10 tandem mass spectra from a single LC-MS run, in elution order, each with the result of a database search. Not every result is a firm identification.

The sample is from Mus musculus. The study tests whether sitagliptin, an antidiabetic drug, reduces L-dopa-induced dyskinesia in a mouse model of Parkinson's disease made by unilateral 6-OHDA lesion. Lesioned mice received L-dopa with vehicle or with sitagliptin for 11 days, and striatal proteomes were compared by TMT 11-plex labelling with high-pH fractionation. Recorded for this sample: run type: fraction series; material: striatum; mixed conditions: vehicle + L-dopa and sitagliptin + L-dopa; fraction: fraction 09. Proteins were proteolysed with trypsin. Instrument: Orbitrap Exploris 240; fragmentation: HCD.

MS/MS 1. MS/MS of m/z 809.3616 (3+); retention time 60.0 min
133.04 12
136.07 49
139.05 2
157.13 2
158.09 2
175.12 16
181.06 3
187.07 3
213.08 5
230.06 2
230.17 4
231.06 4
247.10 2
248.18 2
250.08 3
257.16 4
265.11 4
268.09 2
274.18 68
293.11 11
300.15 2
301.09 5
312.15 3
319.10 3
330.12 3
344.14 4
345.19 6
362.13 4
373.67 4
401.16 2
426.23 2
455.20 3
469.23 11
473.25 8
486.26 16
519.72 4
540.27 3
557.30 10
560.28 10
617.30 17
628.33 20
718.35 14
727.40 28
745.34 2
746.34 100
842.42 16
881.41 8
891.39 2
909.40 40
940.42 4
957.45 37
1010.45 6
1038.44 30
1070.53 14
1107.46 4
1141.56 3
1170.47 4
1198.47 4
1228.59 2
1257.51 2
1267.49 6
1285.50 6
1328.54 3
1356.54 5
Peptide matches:
- [+229.1629]-DQSGEYEC[+57.0215]SALN[+0.9840]DVAAPDVR (prob. 99%)
Theoretical neutral mass: 2425.0906 Da
Protein's organism: Mus musculus
Assigned peaks:
133.04 12 C(cam) immonium
136.07 49 Y immonium
139.05 2 unknown
157.13 2 unknown
158.09 2 y1-NH3
175.12 16 y1
181.06 3 unknown
187.07 3 internal GE
213.08 5 internal PD
230.06 2 unknown
230.17 4 tag ion
231.06 4 internal N[+0.9840]D
247.10 2 unknown
248.18 2 unknown
250.08 3 unknown
257.16 4 y2-NH3
265.11 4 internal EY-CO
268.09 2 unknown
274.18 68 y2
293.11 11 internal EY
300.15 2 internal ALN[+0.9840]
301.09 5 internal C[+57.0215]SA-H2O
312.15 3 internal PDV
319.10 3 internal C[+57.0215]SA
330.12 3 internal N[+0.9840]DV
344.14 4 internal LN[+0.9840]D
345.19 6 b1
362.13 4 unknown
373.67 4 unknown
401.16 2 internal N[+0.9840]DVA
426.23 2 unknown
455.20 3 unknown
469.23 11 y4-NH3
473.25 8 b2
486.26 16 y4
519.72 4 unknown
540.27 3 y5-NH3
557.30 10 y5
560.28 10 b3
617.30 17 b4
628.33 20 y6
718.35 14 a5
727.40 28 y7
745.34 2 unknown
746.34 100 b5
842.42 16 y8
881.41 8 a6
891.39 2 b6-H2O
909.40 40 b6
940.42 4 y9-NH3
957.45 37 y9
1010.45 6 a7
1038.44 30 b7
1070.53 14 y10
1107.46 4 unknown
1141.56 3 y11
1170.47 4 a8
1198.47 4 b8
1228.59 2 y12
1257.51 2 a9
1267.49 6 b9-H2O
1285.50 6 b9
1328.54 3 a10
1356.54 5 b10

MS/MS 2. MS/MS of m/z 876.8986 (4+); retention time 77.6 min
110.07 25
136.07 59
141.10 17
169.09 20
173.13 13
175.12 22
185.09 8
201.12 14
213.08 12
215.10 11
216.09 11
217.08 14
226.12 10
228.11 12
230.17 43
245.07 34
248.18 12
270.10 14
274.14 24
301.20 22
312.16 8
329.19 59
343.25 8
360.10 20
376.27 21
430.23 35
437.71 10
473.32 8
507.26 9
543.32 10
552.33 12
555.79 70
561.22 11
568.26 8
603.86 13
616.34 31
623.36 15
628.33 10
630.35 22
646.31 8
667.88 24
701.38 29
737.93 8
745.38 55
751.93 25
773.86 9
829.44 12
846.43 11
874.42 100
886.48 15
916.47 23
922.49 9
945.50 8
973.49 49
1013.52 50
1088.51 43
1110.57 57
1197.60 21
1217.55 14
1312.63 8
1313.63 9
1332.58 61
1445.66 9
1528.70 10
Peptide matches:
- [+229.1629]-LGSEEEVDEDLTVDESSQ[+0.9840]DSPPSQASLTPGR (prob. 55%)
- [+229.1629]-LGSEEEVDEDLTVDESSQDSPPSQASLTPGR isolated at M+1 (prob. 30%)
Protein's organism: Mus musculus
Assigned peaks for the first candidate:
110.07 25 unknown
136.07 59 unknown
141.10 17 unknown
169.09 20 unknown
173.13 13 internal TV-CO
175.12 22 y1
185.09 8 internal SP
201.12 14 internal TV
213.08 12 unknown
215.10 11 internal VD
216.09 11 internal SQ
217.08 14 internal SE
226.12 10 unknown
228.11 12 unknown
230.17 43 tag ion
245.07 34 internal DE
248.18 12 unknown
270.10 14 unknown
274.14 24 unknown
301.20 22 unknown
312.16 8 y3-NH3
329.19 59 y3
343.25 8 b1
360.10 20 internal DED
376.27 21 unknown
430.23 35 y4
437.71 10 unknown
473.32 8 unknown
507.26 9 y10^2
543.32 10 y5
552.33 12 unknown
555.79 70 y11^2
561.22 11 unknown
568.26 8 internal PPSQAS
603.86 13 unknown
616.34 31 b4
623.36 15 unknown
628.33 10 unknown
630.35 22 y6
646.31 8 unknown
667.88 24 unknown
701.38 29 y7
737.93 8 unknown
745.38 55 b5
751.93 25 unknown
773.86 9 unknown
829.44 12 y8
846.43 11 a6
874.42 100 b6
886.48 15 unknown
916.47 23 y9
922.49 9 unknown
945.50 8 unknown
973.49 49 b7
1013.52 50 y10
1088.51 43 b8
1110.57 57 y11
1197.60 21 y12
1217.55 14 b9
1312.63 8 y13
1313.63 9 y13 isotope
1332.58 61 b10
1445.66 9 b11
1528.70 10 y15

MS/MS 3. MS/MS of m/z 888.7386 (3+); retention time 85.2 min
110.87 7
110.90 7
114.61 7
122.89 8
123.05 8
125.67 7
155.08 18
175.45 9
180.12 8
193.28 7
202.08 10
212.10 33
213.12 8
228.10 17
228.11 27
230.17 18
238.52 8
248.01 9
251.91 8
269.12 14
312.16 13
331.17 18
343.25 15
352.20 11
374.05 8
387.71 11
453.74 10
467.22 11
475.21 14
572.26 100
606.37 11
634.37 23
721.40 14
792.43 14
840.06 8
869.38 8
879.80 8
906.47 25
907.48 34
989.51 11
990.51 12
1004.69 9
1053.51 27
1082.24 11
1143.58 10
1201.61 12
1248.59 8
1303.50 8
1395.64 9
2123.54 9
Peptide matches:
- [+229.1629]-LYQSAGGM[+15.9949]PGGMPGGFPGGGAPPSGGAS (prob. 85%)
Theoretical neutral mass: 2663.2311 Da
Protein's organism: Mus musculus
Assigned peaks:
110.87 7 unknown
110.90 7 unknown
114.61 7 unknown
122.89 8 unknown
123.05 8 unknown
125.67 7 unknown
155.08 18 unknown
175.45 9 unknown
180.12 8 unknown
193.28 7 unknown
202.08 10 internal SGG
212.10 33 internal PGG
213.12 8 unknown
228.10 17 unknown
228.11 27 unknown
230.17 18 tag ion
238.52 8 unknown
248.01 9 unknown
251.91 8 unknown
269.12 14 internal PGGG
312.16 13 unknown
331.17 18 unknown
343.25 15 b1
352.20 11 unknown
374.05 8 unknown
387.71 11 unknown
453.74 10 unknown
467.22 11 internal PPSGGA
475.21 14 y6
572.26 100 y7
606.37 11 a3
634.37 23 b3
721.40 14 b4
792.43 14 b5
840.06 8 unknown
869.38 8 unknown
879.80 8 unknown
906.47 25 b7
907.48 34 unknown
989.51 11 b8-CH4SO
990.51 12 b8-CH4SO isotope
1004.69 9 unknown
1053.51 27 b8
1082.24 11 unknown
1143.58 10 b10-CH4SO
1201.61 12 unknown
1248.59 8 unknown
1303.50 8 unknown
1395.64 9 b12
2123.54 9 unknown

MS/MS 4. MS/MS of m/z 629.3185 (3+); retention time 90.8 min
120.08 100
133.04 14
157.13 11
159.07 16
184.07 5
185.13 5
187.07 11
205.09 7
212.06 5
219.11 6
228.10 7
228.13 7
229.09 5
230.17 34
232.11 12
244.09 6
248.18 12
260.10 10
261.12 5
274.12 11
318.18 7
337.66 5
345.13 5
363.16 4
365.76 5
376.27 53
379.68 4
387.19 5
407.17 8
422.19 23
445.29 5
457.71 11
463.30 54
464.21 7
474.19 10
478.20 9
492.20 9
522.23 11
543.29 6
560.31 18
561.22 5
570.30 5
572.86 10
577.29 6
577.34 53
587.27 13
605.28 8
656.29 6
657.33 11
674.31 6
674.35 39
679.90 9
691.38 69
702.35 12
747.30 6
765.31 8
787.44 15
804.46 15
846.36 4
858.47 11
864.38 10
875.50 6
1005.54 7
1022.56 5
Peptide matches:
- TGEGFLC[+57.0215]VFAINNSK[+229.1629] (prob. 99%)
Theoretical neutral mass: 1884.9607 Da
Protein's organism: Mus musculus
Assigned peaks:
120.08 100 F immonium
133.04 14 C(cam) immonium
157.13 11 internal AI-CO
159.07 16 b2
184.07 5 unknown
185.13 5 internal AI
187.07 11 internal GE
205.09 7 internal GF
212.06 5 unknown
219.11 6 internal FA
228.10 7 unknown
228.13 7 internal IN
229.09 5 internal NN
230.17 34 tag ion
232.11 12 internal C[+57.0215]V-CO
244.09 6 internal GEG
248.18 12 unknown
260.10 10 internal C[+57.0215]V
261.12 5 unknown
274.12 11 internal LC[+57.0215]
318.18 7 internal GFL
337.66 5 unknown
345.13 5 b4
363.16 4 unknown
365.76 5 unknown
376.27 53 y1
379.68 4 unknown
387.19 5 unknown
407.17 8 internal C[+57.0215]VF
422.19 23 unknown
445.29 5 y2-H2O
457.71 11 unknown
463.30 54 y2
464.21 7 a5
474.19 10 b5-H2O
478.20 9 internal GFLC[+57.0215]
492.20 9 b5
522.23 11 unknown
543.29 6 unknown
560.31 18 y3-NH3
561.22 5 unknown
570.30 5 unknown
572.86 10 unknown
577.29 6 a6
577.34 53 y3
587.27 13 b6-H2O
605.28 8 b6
656.29 6 unknown
657.33 11 unknown
674.31 6 unknown
674.35 39 y4-NH3
679.90 9 unknown
691.38 69 y4
702.35 12 unknown
747.30 6 b7-H2O
765.31 8 b7
787.44 15 y5-NH3
804.46 15 y5
846.36 4 b8-H2O
858.47 11 y6-NH3
864.38 10 b8
875.50 6 y6
1005.54 7 y7-NH3
1022.56 5 y7

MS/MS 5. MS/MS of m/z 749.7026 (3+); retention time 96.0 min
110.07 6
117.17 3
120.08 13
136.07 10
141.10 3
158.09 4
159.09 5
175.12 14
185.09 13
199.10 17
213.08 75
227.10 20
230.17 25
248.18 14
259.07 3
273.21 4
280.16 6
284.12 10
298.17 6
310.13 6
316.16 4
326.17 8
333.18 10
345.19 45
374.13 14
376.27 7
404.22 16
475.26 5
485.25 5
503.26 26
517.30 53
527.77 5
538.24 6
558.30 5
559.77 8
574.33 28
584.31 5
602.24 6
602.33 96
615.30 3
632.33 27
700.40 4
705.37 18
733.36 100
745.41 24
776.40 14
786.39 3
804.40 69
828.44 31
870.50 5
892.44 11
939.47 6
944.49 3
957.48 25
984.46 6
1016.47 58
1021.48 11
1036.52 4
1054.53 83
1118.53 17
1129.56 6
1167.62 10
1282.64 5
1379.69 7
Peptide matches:
- [+229.1629]-N[+0.9840]GTVMAPDLPEM[+15.9949]LDLAGTR (prob. 99%)
Theoretical neutral mass: 2246.1126 Da
Protein's organism: Mus musculus
Assigned peaks:
110.07 6 unknown
117.17 3 unknown
120.08 13 unknown
136.07 10 unknown
141.10 3 unknown
158.09 4 y1-NH3
159.09 5 unknown
175.12 14 y1
185.09 13 internal PD-CO
199.10 17 internal PE-CO
213.08 75 internal PD
227.10 20 internal PE
230.17 25 tag ion
248.18 14 unknown
259.07 3 unknown
273.21 4 unknown
280.16 6 unknown
284.12 10 internal APD
298.17 6 unknown
310.13 6 unknown
316.16 4 y3-NH3
326.17 8 internal PDL
333.18 10 y3
345.19 45 b1
374.13 14 internal PEM[+15.9949]
376.27 7 unknown
404.22 16 y4
475.26 5 a3
485.25 5 b3-H2O
503.26 26 b3
517.30 53 y5
527.77 5 y10-CH4SO^2
538.24 6 unknown
558.30 5 unknown
559.77 8 y10^2
574.33 28 a4
584.31 5 b4-H2O
602.24 6 internal PEM[+15.9949]LD
602.33 96 b4
615.30 3 y6-NH3
632.33 27 y6
700.40 4 unknown
705.37 18 a5
733.36 100 b5
745.41 24 y7
776.40 14 a6
786.39 3 b6-H2O
804.40 69 b6
828.44 31 y8-CH4SO
870.50 5 unknown
892.44 11 y8
939.47 6 unknown
944.49 3 unknown
957.48 25 y9-CH4SO
984.46 6 unknown
1016.47 58 b8
1021.48 11 y9
1036.52 4 unknown
1054.53 83 y10-CH4SO
1118.53 17 y10
1129.56 6 b9
1167.62 10 y11-CH4SO
1282.64 5 y12-CH4SO
1379.69 7 y13-CH4SO

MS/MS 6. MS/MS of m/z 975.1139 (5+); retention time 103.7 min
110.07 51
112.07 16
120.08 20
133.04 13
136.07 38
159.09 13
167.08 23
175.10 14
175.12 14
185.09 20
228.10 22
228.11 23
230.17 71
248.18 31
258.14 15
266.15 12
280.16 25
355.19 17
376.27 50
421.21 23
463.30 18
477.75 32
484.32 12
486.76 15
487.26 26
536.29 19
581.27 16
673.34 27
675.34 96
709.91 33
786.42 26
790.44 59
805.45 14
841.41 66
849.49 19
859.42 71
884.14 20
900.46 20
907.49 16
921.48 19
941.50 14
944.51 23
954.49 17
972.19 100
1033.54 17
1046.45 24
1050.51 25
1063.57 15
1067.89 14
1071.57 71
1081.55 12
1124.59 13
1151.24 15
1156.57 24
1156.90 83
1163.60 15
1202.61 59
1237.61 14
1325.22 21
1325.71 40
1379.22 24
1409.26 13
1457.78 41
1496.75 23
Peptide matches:
- [+229.1629]-QSTEPSIVMPSIGLSAEPPAPK[+229.1629]EPK[+229.1629]DWFIEMPTESK[+229.1629] isolated at M+1 (prob. 99%)
Theoretical neutral mass: 4869.5996 Da
Protein's organism: Mus musculus
Assigned peaks:
110.07 51 unknown
112.07 16 unknown
120.08 20 F immonium
133.04 13 unknown
136.07 38 unknown
159.09 13 W immonium
167.08 23 internal PS-H2O
175.10 14 unknown
175.12 14 unknown
185.09 20 internal PS
228.10 22 unknown
228.11 23 unknown
230.17 71 tag ion
248.18 31 unknown
258.14 15 internal SIG
266.15 12 internal PPA
280.16 25 unknown
355.19 17 internal PSIG
376.27 50 y1
421.21 23 unknown
463.30 18 y2
477.75 32 unknown
484.32 12 unknown
486.76 15 unknown
487.26 26 unknown
536.29 19 unknown
581.27 16 unknown
673.34 27 unknown
675.34 96 b4
709.91 33 unknown
786.42 26 unknown
790.44 59 y5
805.45 14 unknown
841.41 66 b6-H2O
849.49 19 internal PPAPK[+229.1629]E
859.42 71 b6
884.14 20 unknown
900.46 20 unknown
907.49 16 y17^3
921.48 19 y6
941.50 14 unknown
944.51 23 unknown
954.49 17 b7-H2O
972.19 100 y19^3
1033.54 17 y13^2
1046.45 24 unknown
1050.51 25 y7
1063.57 15 unknown
1067.89 14 y22^3
1071.57 71 b8
1081.55 12 unknown
1124.59 13 y24^3
1151.24 15 unknown
1156.57 24 unknown
1156.90 83 unknown
1163.60 15 y8
1202.61 59 b9
1237.61 14 unknown
1325.22 21 y16^2
1325.71 40 y16^2 isotope
1379.22 24 unknown
1409.26 13 y18^2
1457.78 41 y19^2
1496.75 23 y10

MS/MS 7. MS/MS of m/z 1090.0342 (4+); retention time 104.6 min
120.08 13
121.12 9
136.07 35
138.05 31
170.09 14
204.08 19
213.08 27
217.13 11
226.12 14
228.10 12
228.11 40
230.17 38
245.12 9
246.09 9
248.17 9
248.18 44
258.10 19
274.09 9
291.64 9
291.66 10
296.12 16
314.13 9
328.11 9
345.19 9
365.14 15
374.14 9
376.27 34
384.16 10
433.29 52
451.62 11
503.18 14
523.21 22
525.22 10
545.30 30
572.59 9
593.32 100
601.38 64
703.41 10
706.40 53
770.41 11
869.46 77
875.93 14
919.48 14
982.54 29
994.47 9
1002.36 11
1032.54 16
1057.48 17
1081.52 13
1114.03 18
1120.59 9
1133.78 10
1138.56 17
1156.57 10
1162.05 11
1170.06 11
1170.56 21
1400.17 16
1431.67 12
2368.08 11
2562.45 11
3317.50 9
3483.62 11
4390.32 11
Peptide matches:
- [+229.1629]-N[+0.9840]M[+15.9949]QEPIALHEMDTSNGVLLPFYDPDTSIIYLC[+57.0215]GK[+229.1629] (prob. 55%)
- [+229.1629]-N[+0.9840]MQEPIALHEM[+15.9949]DTSNGVLLPFYDPDTSIIYLC[+57.0215]GK[+229.1629] (prob. 25%)
Protein's organism: Mus musculus
Assigned peaks for the first candidate:
120.08 13 F immonium
121.12 9 unknown
136.07 35 Y immonium
138.05 31 unknown
170.09 14 unknown
204.08 19 unknown
213.08 27 unknown
217.13 11 unknown
226.12 14 unknown
228.10 12 unknown
228.11 40 unknown
230.17 38 tag ion
245.12 9 unknown
246.09 9 unknown
248.17 9 unknown
248.18 44 unknown
258.10 19 unknown
274.09 9 unknown
291.64 9 unknown
291.66 10 unknown
296.12 16 internal PDT-H2O
314.13 9 internal PDT
328.11 9 internal DPD
345.19 9 b1
365.14 15 unknown
374.14 9 unknown
376.27 34 y1
384.16 10 unknown
433.29 52 y2
451.62 11 unknown
503.18 14 unknown
523.21 22 internal PFYD
525.22 10 unknown
545.30 30 unknown
572.59 9 unknown
593.32 100 y3
601.38 64 unknown
703.41 10 unknown
706.40 53 y4
770.41 11 unknown
869.46 77 y5
875.93 14 unknown
919.48 14 unknown
982.54 29 y6
994.47 9 unknown
1002.36 11 unknown
1032.54 16 unknown
1057.48 17 b17^2
1081.52 13 unknown
1114.03 18 b18^2
1120.59 9 unknown
1133.78 10 unknown
1138.56 17 unknown
1156.57 10 unknown
1162.05 11 b19-NH3^2
1170.06 11 unknown
1170.56 21 b19^2
1400.17 16 unknown
1431.67 12 b23^2
2368.08 11 unknown
2562.45 11 unknown
3317.50 9 unknown
3483.62 11 unknown
4390.32 11 unknown

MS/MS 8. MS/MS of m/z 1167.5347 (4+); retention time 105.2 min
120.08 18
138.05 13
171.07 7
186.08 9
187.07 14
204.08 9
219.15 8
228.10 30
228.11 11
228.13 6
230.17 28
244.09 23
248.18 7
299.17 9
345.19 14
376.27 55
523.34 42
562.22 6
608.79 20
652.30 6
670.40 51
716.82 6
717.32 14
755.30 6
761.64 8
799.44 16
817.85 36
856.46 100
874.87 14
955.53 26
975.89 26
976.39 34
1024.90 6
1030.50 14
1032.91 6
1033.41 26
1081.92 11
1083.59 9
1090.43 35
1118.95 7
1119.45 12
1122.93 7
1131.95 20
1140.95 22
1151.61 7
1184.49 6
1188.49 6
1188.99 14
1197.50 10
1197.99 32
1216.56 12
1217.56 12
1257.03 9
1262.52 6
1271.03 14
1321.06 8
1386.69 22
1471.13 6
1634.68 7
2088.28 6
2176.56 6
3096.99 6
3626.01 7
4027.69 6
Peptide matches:
- [+229.1629]-DYGPRPDADSESDNSDN[+0.9840]NTIFVQGLGEGVSTDQVGEFFK[+229.1629] isolated at M+1 (prob. 90%)
Theoretical neutral mass: 4665.1673 Da
Protein's organism: Mus musculus
Assigned peaks:
120.08 18 F immonium
138.05 13 unknown
171.07 7 unknown
186.08 9 internal QG
187.07 14 internal DA
204.08 9 unknown
219.15 8 unknown
228.10 30 unknown
228.11 11 unknown
228.13 6 internal VQ
230.17 28 tag ion
244.09 23 internal DQ
248.18 7 unknown
299.17 9 internal QGL
345.19 14 b1
376.27 55 y1
523.34 42 y2
562.22 6 unknown
608.79 20 b9^2
652.30 6 b10^2
670.40 51 y3
716.82 6 b11^2
717.32 14 b11^2 isotope
755.30 6 unknown
761.64 8 unknown
799.44 16 y4
817.85 36 b13^2
856.46 100 y5
874.87 14 b14^2
955.53 26 y6
975.89 26 b16^2
976.39 34 b16^2 isotope
1024.90 6 b17-NH3^2
1030.50 14 b7
1032.91 6 unknown
1033.41 26 b17^2
1081.92 11 b18-NH3^2
1083.59 9 y7
1090.43 35 b18^2
1118.95 7 unknown
1119.45 12 unknown
1122.93 7 unknown
1131.95 20 b19-H2O^2
1140.95 22 b19^2
1151.61 7 unknown
1184.49 6 unknown
1188.49 6 b20-H2O^2
1188.99 14 b20-NH3^2
1197.50 10 b20^2
1197.99 32 b20^2 isotope
1216.56 12 b9
1217.56 12 b9 isotope
1257.03 9 unknown
1262.52 6 b21-NH3^2
1271.03 14 b21^2
1321.06 8 unknown
1386.69 22 y10
1471.13 6 unknown
1634.68 7 b13
2088.28 6 unknown
2176.56 6 unknown
3096.99 6 unknown
3626.01 7 unknown
4027.69 6 unknown

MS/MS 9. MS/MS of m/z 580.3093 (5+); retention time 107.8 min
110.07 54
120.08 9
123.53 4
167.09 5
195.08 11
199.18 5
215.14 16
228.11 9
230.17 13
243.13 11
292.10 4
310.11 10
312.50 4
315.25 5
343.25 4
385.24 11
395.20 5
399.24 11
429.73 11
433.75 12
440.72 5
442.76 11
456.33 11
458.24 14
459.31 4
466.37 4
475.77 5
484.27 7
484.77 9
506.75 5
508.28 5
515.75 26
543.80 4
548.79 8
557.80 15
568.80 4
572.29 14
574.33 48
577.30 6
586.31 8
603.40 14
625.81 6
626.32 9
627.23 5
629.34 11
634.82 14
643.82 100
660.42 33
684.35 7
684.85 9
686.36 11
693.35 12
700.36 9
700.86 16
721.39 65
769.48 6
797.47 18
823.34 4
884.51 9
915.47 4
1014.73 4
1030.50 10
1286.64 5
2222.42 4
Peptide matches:
- [+229.1629]-LLFGHSTEGDILELIDGHFDT[-18.0106]K[+229.1629] (prob. 85%)
- [+229.1629]-LLFGHSTEGDILELIDGHFD[-18.0106]TK[+229.1629] (prob. 5%)
Theoretical neutral mass: 2896.5377 Da
Protein's organism: Mus musculus
Assigned peaks for the first candidate:
110.07 54 H immonium
120.08 9 F immonium
123.53 4 unknown
167.09 5 internal GH-CO
195.08 11 internal GH
199.18 5 unknown
215.14 16 internal LE-CO
228.11 9 unknown
230.17 13 tag ion
243.13 11 internal LE
292.10 4 unknown
310.11 10 internal DGH
312.50 4 unknown
315.25 5 a1
343.25 4 b1
385.24 11 unknown
395.20 5 unknown
399.24 11 b5^2
429.73 11 y5^2
433.75 12 b6-H2O^2
440.72 5 unknown
442.76 11 b6^2
456.33 11 b2
458.24 14 y6^2
459.31 4 y2
466.37 4 unknown
475.77 5 unknown
484.27 7 b7-H2O^2
484.77 9 unknown
506.75 5 y7-H2O^2
508.28 5 unknown
515.75 26 y7^2
543.80 4 unknown
548.79 8 b8-H2O^2
557.80 15 b8^2
568.80 4 unknown
572.29 14 y8^2
574.33 48 y3
577.30 6 b9-H2O^2
586.31 8 b9^2
603.40 14 b3
625.81 6 unknown
626.32 9 unknown
627.23 5 unknown
629.34 11 unknown
634.82 14 b10-H2O^2
643.82 100 b10^2
660.42 33 b4
684.35 7 y10-H2O^2
684.85 9 y10-H2O^2 isotope
686.36 11 unknown
693.35 12 y10^2
700.36 9 b11^2
700.86 16 unknown
721.39 65 y4
769.48 6 a5
797.47 18 b5
823.34 4 unknown
884.51 9 b6
915.47 4 y6
1014.73 4 unknown
1030.50 10 y7
1286.64 5 b10
2222.42 4 unknown

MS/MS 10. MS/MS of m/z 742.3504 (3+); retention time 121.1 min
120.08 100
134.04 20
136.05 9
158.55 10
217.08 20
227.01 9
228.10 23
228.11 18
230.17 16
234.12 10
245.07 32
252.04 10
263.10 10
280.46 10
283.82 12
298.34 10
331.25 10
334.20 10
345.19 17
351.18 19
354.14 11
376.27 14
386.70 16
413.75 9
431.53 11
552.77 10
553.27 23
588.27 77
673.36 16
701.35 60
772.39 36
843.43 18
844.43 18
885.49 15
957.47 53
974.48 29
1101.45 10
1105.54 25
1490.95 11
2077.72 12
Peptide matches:
- [+229.1629]-N[+0.9840]ENLAANFLLQQNFDED (prob. 85%)
Theoretical neutral mass: 2224.0487 Da
Protein's organism: Mus musculus
Assigned peaks:
120.08 100 F immonium
134.04 20 y1
136.05 9 unknown
158.55 10 unknown
217.08 20 unknown
227.01 9 unknown
228.10 23 unknown
228.11 18 unknown
230.17 16 tag ion
234.12 10 unknown
245.07 32 y2-H2O
252.04 10 unknown
263.10 10 internal FD
280.46 10 unknown
283.82 12 unknown
298.34 10 unknown
331.25 10 unknown
334.20 10 unknown
345.19 17 b1
351.18 19 unknown
354.14 11 unknown
376.27 14 unknown
386.70 16 unknown
413.75 9 unknown
431.53 11 unknown
552.77 10 unknown
553.27 23 unknown
588.27 77 b3
673.36 16 a4
701.35 60 b4
772.39 36 b5
843.43 18 b6
844.43 18 b6 isotope
885.49 15 unknown
957.47 53 b7
974.48 29 unknown
1101.45 10 unknown
1105.54 25 unknown
1490.95 11 unknown
2077.72 12 unknown